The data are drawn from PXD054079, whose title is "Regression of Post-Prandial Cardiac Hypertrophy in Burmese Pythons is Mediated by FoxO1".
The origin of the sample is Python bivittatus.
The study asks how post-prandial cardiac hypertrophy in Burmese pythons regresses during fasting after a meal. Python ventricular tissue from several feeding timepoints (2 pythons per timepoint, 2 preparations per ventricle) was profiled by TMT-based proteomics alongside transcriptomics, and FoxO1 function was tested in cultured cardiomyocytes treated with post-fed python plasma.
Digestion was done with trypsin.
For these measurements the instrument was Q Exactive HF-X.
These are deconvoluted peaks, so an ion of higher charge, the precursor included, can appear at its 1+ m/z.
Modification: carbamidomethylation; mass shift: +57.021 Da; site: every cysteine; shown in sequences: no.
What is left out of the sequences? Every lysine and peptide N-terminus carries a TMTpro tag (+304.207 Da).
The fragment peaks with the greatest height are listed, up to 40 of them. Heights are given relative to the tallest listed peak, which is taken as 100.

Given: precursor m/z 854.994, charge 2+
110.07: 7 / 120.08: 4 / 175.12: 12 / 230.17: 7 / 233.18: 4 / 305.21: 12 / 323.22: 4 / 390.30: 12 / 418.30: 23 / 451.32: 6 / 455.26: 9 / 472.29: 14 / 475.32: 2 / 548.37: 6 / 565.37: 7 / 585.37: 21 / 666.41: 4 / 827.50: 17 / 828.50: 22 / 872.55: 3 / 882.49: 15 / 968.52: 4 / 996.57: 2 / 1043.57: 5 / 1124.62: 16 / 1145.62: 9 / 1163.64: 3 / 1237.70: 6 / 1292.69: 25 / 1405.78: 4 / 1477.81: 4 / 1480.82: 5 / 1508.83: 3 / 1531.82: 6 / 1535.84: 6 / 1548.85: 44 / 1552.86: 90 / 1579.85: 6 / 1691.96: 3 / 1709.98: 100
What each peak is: [(175.12, "y1"), (472.29, "y4"), (585.37, "y5"), (827.50, "y7"), (1043.57, "y9"), (418.30, "b1"), (565.37, "b2"), (666.41, "b3"), (882.49, "b5"), (1124.62, "b7"), (1237.70, "b8"), (455.26, "y4-NH3"), (390.30, "a1"), (120.08, "immonium F"), (305.21, "tag ion")]
Possible sequences:
1) IFTTDLEIPSLR [99%]
Modified residues: only the fixed ones | Elemental formula: C72[13C]7H130N16[15N]2O23 | Protein match: Apolipoprotein B-100 (APOB, A0A9F3QUS3) | Residues: 1040-1051 | Species: Python bivittatus | Neutral mass: 1707.973 Da